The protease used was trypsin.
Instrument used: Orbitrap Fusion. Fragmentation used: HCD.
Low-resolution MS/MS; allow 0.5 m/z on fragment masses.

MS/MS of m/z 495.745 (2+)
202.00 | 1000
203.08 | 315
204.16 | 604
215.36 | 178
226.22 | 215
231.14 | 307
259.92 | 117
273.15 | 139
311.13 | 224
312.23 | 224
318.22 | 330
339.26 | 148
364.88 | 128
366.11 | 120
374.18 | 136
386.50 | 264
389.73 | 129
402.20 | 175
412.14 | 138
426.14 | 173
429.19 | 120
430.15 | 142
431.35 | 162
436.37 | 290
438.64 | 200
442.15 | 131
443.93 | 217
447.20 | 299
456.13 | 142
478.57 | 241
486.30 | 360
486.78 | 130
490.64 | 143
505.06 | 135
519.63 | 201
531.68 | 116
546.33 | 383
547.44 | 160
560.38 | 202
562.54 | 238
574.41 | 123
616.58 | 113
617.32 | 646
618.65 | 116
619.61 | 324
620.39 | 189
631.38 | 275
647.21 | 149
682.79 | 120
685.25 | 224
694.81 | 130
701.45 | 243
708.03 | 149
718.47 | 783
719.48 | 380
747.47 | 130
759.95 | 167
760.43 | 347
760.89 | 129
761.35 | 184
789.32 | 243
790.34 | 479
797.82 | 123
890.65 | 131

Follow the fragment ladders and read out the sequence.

The 2+ precursor ion, m/z 495.745, has neutral mass 989.475 Da.

For the y series, read from the C-terminus and start from water plus a proton (19.018):
y2 204.16: +185.14 = a gap, perhaps A + N, or G + K/Q
y3 318.22: +114.06 = N
y4 447.20: +128.98 = E
y5 546.33: +99.13 = V
y6 617.32: +70.99 = A
y7 718.47: +101.15 = T
y8 789.32: +70.85 = A
Difference between MH+ and the last y ion: 201.16 = a gap, perhaps N + S

We read the b series from the N-terminus, starting from a proton (1.007):
b2 202.00: +200.99 = a gap, perhaps N + S
b3 273.15: +71.15 = A
b4 374.18: +101.03 = T

What the steps support is [gap 200.99]ATAVEN[gap 185.14]; they leave the rest open.

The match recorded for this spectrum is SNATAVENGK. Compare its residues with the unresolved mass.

200.99: SN, 201.075 by calculation
185.14: GK, 185.116 by calculation
Peptide mass: 989.478 Da (calculated).

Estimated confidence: near certain, 99%
Explained peaks:
204.16  y2
318.22  y3
447.20  y4
546.33  y5
617.32  y6
718.47  y7
789.32  y8
202.00  b2
273.15  b3
374.18  b4
429.19  y4-H2O
486.30  prec-H2O 2+
547.44  y5 13C
719.48  y7 13C